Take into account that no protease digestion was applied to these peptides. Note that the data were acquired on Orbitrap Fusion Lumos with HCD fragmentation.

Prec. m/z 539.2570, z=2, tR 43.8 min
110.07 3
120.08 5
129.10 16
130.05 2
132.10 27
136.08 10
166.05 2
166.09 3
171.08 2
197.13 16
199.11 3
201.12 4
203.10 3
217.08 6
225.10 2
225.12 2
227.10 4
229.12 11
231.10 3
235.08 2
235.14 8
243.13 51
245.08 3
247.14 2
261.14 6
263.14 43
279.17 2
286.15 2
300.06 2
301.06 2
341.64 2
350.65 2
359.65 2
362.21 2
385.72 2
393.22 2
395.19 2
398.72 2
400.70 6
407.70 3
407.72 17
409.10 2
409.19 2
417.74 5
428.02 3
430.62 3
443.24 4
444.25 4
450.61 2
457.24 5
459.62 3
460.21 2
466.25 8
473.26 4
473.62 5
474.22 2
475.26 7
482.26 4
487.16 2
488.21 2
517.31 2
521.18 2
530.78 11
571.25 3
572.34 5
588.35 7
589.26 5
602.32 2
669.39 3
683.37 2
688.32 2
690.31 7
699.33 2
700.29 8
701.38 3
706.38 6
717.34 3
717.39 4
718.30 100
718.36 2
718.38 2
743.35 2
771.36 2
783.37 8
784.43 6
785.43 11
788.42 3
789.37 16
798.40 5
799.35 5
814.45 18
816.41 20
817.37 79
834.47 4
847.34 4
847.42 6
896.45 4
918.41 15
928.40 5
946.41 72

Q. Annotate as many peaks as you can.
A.
- 132.10: y1
- 261.14: y2
- 286.15: b2
- 488.21: b4
- 589.26: b5
- 718.30: b6
- 359.65: b6^2
- 817.37: b7
- 409.19: b7^2
- 946.41: b8
- 243.13: y2-18
- 571.25: b5-18
- 700.29: b6-18
- 350.65: b6-18^2
- 799.35: b7-18
- 928.40: b8-18
- 460.21: a4
- 690.31: a6
- 789.37: a7
- 918.41: a8
- 201.12: internal-EV-28
- 203.10: internal-TE-28
- 229.12: internal-EV
- 231.10: internal-TE

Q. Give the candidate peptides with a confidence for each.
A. ERDSTEVEI
Reliability: 0.99
Probable co-eluting peptide: DEKTKDVPF (2+), giving y1 166.09, b2 245.08, y2 263.14, y3 362.21, b4 474.22, b5 602.32, y6 706.38, b7 816.41, y7 834.47